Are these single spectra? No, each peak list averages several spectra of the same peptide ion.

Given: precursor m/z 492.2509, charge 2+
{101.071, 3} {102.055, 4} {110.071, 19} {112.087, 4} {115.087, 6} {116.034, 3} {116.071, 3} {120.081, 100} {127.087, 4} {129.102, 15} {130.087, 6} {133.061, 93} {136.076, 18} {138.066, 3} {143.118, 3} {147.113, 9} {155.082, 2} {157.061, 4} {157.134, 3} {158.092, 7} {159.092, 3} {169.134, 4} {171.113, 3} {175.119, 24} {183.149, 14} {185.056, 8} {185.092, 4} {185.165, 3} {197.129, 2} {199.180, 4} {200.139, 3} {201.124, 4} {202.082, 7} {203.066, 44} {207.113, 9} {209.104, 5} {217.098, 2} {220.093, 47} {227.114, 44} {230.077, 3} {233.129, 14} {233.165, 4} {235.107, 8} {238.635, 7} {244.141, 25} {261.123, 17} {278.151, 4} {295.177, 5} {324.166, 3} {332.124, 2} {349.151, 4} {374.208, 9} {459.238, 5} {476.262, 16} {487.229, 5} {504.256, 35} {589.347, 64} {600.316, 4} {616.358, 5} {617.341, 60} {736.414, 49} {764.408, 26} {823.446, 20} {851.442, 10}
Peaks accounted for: 133.061 [y_1]; 220.093 [y_2]; 244.141 [b_2]; 504.256 [b_4]; 617.341 [b_5]; 764.408 [b_6]; 851.442 [b_7]; 116.034 [y_1-NH3]; 202.082 [y_2-H2O]; 203.066 [y_2-NH3]; 349.151 [y_3-H2O]; 227.114 [b_2-NH3]; 324.166 [b_3-NH3]; 487.229 [b_4-NH3]; 600.316 [b_5-NH3]; 476.262 [a_4]; 589.347 [a_5]; 736.414 [a_6]; 823.446 [a_7]; 207.113 [FS-CO internal]; 217.098 [FS-H2O internal]; 233.129 [PY-CO internal]; 235.107 [FS internal]; 261.123 [PY internal]; 374.208 [PYL internal]; 112.087 [immonium R-NH3]; 120.081 [immonium F]; 136.076 [immonium Y]
Best candidate: SRPYLFSN [very strong]
Modifications: none | Calculated mass: 982.4872 Da | Matched intensity: 78% | Bond coverage: 5 of 7 | Protein's organism: Escherichia coli

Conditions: The sample material stems from Escherichia coli. Ions fragmented via HCD.